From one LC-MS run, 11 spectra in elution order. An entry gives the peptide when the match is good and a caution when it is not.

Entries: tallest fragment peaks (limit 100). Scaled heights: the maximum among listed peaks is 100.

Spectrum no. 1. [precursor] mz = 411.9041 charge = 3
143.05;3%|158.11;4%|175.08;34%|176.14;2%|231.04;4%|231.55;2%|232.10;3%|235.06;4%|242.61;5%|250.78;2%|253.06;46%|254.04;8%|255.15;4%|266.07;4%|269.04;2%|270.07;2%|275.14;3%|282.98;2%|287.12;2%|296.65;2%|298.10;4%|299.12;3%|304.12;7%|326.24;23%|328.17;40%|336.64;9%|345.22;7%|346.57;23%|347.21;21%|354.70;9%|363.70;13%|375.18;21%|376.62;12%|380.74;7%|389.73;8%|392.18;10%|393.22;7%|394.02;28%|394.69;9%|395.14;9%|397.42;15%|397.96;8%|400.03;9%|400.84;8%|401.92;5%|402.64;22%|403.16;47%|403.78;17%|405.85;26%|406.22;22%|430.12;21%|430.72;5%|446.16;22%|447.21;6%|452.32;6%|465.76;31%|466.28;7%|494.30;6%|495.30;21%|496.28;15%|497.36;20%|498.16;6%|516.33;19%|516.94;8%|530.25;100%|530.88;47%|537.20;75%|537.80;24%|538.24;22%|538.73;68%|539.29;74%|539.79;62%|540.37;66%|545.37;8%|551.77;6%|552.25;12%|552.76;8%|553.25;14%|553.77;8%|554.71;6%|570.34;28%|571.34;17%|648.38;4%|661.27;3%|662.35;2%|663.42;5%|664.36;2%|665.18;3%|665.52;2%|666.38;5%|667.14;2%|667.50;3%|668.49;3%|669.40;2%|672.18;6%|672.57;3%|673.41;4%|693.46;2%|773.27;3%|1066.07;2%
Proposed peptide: (+304.21)-RGGNVAAER (leaning)
Observed mass: 1232.690 Da
Annotation: {"530.25": "b8++", "175.08": "y1", "465.76": "b7++", "405.85": "precursor-H2O+++", "446.16": "y4", "375.18": "y3", "430.12": "b6++", "394.69": "b5++", "545.37": "y5", "304.12": "y2", "345.22": "b4++", "447.21": "y4 iso1", "158.11": "y1-NH3", "773.27": "y8", "287.12": "y2-NH3"}

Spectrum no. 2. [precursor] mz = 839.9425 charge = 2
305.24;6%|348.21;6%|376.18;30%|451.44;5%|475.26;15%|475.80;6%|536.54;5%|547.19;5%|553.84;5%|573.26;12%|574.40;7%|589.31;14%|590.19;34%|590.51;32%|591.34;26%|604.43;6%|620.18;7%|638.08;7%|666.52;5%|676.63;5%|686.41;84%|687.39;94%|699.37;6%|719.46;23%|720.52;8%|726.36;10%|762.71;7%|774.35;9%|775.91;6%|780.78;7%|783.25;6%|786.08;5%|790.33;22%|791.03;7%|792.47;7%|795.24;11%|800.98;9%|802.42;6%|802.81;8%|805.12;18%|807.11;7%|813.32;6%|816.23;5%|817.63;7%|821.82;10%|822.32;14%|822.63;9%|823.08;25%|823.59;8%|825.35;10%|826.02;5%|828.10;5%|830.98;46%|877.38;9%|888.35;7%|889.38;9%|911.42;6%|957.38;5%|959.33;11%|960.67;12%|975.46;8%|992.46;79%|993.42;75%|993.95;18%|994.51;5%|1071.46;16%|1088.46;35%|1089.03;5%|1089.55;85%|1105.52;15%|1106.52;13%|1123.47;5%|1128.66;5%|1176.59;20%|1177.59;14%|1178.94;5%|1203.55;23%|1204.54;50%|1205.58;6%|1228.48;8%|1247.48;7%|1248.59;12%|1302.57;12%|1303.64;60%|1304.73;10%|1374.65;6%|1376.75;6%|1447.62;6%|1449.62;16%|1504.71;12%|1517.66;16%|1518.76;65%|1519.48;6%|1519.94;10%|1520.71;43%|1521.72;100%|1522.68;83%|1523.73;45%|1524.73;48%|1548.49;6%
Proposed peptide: unidentified
Observed mass: 1677.870 Da

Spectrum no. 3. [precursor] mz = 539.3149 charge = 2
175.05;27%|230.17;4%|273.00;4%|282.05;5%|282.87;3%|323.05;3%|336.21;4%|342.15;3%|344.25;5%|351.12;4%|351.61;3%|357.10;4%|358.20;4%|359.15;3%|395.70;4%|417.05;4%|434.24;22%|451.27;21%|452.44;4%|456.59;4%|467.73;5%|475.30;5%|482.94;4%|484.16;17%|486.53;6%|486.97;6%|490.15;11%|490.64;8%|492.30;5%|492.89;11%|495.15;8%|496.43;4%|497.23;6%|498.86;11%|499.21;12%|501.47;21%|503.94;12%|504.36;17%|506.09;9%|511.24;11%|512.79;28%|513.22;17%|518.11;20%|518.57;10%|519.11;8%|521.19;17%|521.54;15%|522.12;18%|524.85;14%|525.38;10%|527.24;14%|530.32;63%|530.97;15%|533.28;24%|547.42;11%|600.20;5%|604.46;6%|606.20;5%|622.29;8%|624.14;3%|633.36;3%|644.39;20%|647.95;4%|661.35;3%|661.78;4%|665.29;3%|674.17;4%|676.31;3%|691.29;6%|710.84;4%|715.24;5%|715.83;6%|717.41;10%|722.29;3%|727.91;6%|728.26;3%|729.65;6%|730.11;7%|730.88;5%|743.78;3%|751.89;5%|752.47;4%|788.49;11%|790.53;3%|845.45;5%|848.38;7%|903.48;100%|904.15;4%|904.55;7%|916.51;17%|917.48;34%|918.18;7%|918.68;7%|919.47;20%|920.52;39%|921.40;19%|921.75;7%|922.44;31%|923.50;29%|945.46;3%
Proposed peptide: (+304.21)-ELGLADR (leaning)
Observed mass: 1076.615 Da
Annotation: {"903.48": "b6", "530.32": "precursor-H2O++", "175.05": "y1", "434.24": "b1", "644.39": "y6", "513.22": "y5-H2O", "788.49": "b5", "547.42": "b2", "717.41": "b4", "604.46": "b3"}

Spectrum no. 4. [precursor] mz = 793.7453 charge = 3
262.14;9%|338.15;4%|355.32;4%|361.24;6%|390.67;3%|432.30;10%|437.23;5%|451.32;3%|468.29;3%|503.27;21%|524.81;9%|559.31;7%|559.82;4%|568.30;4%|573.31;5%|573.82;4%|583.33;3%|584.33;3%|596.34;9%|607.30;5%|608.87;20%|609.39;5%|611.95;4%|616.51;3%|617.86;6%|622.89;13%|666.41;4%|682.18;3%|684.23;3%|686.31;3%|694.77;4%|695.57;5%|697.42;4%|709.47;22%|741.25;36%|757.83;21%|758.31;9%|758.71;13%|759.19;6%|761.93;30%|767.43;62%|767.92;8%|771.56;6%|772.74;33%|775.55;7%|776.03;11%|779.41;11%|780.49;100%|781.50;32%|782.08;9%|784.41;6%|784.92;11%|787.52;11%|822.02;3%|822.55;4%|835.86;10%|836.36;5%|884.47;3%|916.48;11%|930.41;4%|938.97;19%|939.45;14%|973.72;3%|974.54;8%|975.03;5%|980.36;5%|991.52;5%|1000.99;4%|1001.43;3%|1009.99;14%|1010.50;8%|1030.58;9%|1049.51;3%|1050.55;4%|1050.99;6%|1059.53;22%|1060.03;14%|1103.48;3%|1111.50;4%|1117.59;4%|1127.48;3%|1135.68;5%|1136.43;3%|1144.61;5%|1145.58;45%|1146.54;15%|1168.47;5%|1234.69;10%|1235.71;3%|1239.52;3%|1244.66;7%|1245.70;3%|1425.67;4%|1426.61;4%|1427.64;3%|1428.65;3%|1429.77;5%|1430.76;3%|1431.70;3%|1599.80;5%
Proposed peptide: none found
Observed mass: 2378.214 Da

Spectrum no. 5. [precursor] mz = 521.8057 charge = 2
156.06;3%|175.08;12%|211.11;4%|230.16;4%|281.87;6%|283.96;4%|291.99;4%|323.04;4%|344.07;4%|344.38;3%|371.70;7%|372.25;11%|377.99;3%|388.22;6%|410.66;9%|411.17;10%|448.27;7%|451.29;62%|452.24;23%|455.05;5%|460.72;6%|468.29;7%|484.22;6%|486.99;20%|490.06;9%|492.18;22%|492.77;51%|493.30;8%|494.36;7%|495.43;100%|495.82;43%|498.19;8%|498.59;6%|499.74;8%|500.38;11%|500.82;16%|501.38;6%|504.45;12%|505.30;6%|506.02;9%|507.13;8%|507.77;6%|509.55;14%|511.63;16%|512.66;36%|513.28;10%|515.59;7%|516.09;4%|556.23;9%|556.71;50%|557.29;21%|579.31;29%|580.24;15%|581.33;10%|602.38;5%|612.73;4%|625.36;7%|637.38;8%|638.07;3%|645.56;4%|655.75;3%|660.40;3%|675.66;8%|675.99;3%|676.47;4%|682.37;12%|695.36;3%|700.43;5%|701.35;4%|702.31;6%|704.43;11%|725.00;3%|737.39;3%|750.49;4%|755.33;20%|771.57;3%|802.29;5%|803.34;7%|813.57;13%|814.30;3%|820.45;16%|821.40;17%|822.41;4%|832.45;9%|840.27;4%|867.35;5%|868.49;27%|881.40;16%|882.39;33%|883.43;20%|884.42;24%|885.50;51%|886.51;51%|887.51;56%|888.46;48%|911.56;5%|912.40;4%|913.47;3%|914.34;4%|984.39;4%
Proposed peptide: unassigned
Observed mass: 1041.597 Da

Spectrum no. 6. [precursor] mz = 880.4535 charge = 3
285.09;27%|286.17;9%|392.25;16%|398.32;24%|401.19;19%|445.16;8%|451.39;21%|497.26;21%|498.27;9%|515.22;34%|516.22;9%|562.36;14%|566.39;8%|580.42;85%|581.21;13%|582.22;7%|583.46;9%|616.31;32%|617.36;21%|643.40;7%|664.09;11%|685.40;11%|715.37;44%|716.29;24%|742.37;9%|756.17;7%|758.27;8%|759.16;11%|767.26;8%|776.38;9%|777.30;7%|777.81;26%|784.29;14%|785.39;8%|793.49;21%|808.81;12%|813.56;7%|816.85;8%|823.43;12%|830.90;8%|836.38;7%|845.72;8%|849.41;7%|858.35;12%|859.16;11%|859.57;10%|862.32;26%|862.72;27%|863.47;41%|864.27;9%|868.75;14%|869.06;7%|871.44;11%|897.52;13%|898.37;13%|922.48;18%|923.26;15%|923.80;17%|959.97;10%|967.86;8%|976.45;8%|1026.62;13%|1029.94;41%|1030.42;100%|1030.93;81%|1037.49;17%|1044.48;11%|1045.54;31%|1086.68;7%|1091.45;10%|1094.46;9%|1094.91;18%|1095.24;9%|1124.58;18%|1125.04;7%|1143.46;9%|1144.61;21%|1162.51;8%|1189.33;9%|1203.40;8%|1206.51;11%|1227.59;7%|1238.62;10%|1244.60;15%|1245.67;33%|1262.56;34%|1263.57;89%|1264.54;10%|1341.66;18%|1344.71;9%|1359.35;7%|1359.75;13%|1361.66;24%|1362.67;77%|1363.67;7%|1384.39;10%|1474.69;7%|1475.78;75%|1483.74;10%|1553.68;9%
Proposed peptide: none found
Observed mass: 2638.339 Da

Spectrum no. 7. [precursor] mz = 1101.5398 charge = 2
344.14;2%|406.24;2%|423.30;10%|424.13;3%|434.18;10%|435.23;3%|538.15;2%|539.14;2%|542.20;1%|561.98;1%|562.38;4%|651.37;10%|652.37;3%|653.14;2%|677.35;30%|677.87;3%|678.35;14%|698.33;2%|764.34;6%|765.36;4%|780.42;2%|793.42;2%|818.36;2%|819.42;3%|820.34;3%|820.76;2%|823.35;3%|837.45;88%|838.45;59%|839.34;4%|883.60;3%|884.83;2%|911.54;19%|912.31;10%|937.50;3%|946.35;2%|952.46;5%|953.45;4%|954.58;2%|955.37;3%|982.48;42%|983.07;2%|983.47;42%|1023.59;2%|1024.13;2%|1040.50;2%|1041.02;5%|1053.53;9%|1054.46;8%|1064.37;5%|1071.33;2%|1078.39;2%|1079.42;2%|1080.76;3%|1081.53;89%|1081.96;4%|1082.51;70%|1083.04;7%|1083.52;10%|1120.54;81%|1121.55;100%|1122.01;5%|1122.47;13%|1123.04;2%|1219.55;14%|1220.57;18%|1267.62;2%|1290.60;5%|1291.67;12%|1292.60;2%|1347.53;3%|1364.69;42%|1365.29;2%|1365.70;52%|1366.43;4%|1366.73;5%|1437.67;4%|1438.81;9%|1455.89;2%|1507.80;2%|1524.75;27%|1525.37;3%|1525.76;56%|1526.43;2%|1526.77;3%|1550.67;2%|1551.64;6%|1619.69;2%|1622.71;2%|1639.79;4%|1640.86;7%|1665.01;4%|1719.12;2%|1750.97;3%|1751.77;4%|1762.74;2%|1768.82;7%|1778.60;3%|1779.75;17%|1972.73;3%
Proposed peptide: unassigned
Observed mass: 2201.065 Da

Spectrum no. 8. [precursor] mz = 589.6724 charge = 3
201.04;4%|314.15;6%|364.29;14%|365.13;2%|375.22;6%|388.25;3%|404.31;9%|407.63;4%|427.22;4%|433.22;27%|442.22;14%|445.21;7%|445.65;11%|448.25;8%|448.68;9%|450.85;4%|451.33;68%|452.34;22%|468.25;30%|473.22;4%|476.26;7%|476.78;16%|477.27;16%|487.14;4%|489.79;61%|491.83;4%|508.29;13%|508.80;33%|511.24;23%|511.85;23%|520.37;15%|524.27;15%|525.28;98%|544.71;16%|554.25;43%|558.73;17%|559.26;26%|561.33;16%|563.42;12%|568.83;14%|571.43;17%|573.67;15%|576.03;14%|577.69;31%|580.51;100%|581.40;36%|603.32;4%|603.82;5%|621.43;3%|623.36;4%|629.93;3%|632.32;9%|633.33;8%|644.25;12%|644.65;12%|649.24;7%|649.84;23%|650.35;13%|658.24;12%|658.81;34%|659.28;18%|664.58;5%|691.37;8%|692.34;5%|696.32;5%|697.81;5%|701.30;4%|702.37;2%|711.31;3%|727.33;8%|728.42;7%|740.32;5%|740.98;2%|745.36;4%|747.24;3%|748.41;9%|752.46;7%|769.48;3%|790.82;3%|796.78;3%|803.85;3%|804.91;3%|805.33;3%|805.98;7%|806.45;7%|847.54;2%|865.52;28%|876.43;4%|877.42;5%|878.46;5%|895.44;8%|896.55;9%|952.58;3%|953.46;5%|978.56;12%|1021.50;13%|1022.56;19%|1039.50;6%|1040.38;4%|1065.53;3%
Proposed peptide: no reliable match
Observed mass: 1765.995 Da

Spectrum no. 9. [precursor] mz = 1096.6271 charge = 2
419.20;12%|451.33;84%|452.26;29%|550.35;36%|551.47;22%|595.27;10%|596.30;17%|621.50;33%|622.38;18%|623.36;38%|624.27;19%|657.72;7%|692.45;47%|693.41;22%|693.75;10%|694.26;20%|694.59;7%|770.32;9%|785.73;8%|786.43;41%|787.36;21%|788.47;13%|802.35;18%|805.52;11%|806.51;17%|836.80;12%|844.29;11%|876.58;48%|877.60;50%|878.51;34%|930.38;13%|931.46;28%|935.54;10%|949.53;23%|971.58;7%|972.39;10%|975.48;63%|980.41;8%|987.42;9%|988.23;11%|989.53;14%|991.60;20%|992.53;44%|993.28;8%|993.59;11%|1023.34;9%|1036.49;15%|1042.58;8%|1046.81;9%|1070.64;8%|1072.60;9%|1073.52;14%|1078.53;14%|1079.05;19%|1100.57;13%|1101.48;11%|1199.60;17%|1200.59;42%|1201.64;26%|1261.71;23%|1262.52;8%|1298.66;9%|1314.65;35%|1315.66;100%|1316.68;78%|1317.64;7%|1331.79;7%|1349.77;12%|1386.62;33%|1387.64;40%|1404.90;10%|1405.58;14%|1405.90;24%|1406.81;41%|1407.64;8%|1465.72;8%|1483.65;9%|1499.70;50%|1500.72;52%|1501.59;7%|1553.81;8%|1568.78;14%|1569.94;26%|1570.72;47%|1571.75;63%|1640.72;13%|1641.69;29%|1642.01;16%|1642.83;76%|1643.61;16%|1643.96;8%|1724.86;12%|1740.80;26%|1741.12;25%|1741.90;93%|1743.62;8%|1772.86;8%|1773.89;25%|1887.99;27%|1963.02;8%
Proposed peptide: unidentified
Observed mass: 2191.240 Da

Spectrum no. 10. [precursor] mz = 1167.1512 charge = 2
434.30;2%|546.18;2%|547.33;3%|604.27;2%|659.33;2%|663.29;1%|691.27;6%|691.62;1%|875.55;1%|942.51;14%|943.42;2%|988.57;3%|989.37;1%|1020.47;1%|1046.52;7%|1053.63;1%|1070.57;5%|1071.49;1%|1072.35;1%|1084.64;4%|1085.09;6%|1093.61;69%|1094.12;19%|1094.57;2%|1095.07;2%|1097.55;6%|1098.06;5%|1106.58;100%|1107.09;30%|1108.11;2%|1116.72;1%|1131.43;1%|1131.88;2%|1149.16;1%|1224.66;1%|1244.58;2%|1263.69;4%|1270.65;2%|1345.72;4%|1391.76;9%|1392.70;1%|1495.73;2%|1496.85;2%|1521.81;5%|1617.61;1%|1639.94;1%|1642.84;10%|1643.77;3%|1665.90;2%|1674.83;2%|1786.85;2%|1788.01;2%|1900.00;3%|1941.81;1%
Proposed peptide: unidentified
Observed mass: 2332.288 Da

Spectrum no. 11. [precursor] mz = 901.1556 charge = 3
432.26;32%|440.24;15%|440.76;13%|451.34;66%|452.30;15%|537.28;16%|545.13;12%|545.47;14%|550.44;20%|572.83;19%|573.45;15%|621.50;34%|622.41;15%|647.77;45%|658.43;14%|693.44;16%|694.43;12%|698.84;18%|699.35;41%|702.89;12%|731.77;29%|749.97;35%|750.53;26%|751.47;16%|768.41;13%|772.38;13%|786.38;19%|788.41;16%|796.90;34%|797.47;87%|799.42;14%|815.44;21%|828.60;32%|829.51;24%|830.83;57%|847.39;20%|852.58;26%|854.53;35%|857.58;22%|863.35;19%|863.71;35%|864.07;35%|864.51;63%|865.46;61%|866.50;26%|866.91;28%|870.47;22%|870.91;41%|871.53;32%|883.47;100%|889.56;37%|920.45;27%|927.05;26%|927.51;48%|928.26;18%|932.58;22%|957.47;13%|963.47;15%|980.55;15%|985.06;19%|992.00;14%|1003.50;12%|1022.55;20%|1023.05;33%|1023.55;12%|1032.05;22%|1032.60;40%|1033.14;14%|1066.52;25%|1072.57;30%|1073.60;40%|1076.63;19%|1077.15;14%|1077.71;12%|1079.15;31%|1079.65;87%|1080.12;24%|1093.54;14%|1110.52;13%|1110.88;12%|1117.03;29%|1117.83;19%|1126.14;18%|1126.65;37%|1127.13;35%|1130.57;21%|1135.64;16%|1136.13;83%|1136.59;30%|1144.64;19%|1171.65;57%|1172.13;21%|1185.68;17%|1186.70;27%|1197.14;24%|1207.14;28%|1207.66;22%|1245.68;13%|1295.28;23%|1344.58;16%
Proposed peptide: (+304.21)-VGAEEVLAAGDSLLDADLLLAADR (fairly confident)
PTMs: a TMTpro tag on the N-terminus
Share of listed intensity explained: 17%
Observed mass: 2700.445 Da
Order not fixed by the main ion series: V1-V6, L7-A8, G10-L13, A16-L18, A21-R24
Annotation: {"1073.60": "b8", "1126.65": "b20-H2O++ or b9-H2O", "889.56": "b6", "864.07": "b15-H2O++", "749.97": "b13-H2O++", "432.26": "y4", "871.53": "b6-H2O", "1079.15": "b19++", "1072.57": "y10", "1022.55": "b18++", "1144.64": "b9", "1185.68": "y11", "1135.64": "b20++", "693.44": "y13++ or b12-H2O++", "658.43": "y6", "545.47": "y5", "772.38": "b5-H2O", "957.47": "y9"}

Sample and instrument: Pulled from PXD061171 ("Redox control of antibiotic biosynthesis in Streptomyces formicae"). The material is from Streptomyces formicae. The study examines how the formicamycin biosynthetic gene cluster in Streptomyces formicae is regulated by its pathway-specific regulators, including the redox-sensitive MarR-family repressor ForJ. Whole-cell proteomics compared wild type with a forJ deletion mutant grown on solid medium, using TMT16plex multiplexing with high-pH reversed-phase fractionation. Sample details: material: whole-cell biomass; medium: SFM agar; time: 5 days growth. Proteolysis: trypsin. Acquisition: CID on Orbitrap Eclipse. MS2 resolution: low (0.5 m/z tolerance).